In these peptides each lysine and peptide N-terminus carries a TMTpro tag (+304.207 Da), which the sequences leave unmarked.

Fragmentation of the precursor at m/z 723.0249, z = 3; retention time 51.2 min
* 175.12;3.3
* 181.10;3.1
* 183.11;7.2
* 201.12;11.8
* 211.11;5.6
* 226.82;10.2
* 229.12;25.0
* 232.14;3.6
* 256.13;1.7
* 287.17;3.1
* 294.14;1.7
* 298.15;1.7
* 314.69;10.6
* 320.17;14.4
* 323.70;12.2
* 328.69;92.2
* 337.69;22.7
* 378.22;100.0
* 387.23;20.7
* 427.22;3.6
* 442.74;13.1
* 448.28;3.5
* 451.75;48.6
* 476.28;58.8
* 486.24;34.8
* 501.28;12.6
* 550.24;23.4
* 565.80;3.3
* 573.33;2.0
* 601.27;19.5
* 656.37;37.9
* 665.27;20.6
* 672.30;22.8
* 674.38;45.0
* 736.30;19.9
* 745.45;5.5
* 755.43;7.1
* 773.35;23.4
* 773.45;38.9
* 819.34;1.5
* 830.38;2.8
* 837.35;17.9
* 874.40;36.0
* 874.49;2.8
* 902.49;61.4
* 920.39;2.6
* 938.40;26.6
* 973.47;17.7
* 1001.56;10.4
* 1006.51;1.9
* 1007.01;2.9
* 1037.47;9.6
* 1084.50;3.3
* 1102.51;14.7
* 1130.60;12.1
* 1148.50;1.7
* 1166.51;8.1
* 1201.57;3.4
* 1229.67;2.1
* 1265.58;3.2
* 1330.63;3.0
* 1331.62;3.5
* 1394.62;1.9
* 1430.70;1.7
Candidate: GNPTVEVEVTTADGNM[Oxidation]GR
Assignment confidence: 0.99
Mods: oxidation on M16
Error: -0.9 ppm
Share of listed intensity explained: 63%
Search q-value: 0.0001
Species: Bdellovibrio bacteriovorus
Residues whose order the peaks leave open: G1-N2, G14-M16
What each peak is: 902.49 -> b6 | 476.28 -> b2 | 674.38 -> b4 | 773.45 -> b5 | 656.37 -> b4-H2O | 874.40 -> y9-CH4SO | 486.24 -> y5-CH4SO | 938.40 -> y9 | 229.12 -> internal VE | 773.35 -> y8-CH4SO | 550.24 -> y5 | 672.30 -> y7-CH4SO | 665.27 -> y6 | 736.30 -> y7 | 601.27 -> y6-CH4SO | 837.35 -> y8 | 973.47 -> y10-CH4SO | 1102.51 -> y11-CH4SO | 1130.60 -> b8 | 201.12 -> internal TV | 1001.56 -> b7 | 1037.47 -> y10 | 1166.51 -> y11 | 183.11 -> internal TV-H2O | 755.43 -> b5-H2O | 211.11 -> internal VE-H2O | 745.45 -> a5 | 427.22 -> internal PTVE | 232.14 -> y2 | 448.28 -> a2 | 1331.62 -> y13-CH4SO isotope | 1201.57 -> y12-CH4SO | 175.12 -> y1 | 1265.58 -> y12 | 1330.63 -> y13-CH4SO | 874.49 -> a6 | 920.39 -> y9-H2O | 1229.67 -> b9 | 573.33 -> b3 | 1394.62 -> y13 | 1148.50 -> y11-H2O | 819.34 -> y8-H2O

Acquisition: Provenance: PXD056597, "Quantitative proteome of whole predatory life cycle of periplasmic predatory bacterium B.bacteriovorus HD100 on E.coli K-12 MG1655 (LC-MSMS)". Sample source (organism): Bdellovibrio bacteriovorus HD100. Recorded for this sample: strain: HD100 and K-12 MG1655; material: cell pellet; genotype: wild type; medium: Ca/HEPES buffer. Protein digestion was performed with trypsin. Data acquired on Orbitrap Fusion Lumos.